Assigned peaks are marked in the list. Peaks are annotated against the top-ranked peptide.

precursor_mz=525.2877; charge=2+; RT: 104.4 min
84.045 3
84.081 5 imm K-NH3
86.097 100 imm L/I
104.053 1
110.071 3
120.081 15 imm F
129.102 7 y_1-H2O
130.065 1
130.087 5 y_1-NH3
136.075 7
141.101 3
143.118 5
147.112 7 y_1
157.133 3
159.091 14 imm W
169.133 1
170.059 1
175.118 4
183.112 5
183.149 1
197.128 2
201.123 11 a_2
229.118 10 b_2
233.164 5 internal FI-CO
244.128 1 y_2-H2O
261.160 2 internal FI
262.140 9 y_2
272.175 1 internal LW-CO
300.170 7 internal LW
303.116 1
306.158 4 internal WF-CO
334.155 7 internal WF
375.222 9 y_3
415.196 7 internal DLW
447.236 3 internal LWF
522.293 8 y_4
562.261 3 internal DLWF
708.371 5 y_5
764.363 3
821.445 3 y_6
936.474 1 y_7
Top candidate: IDLWFIDK (0.65); or IDIWFIDK (0.35)

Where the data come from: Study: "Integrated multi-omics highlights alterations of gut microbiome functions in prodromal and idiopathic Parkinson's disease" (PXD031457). Conditions of this sample: organism: human gut metagenome; material: feces. Enzyme: trypsin. Instrument | Q Exactive HF.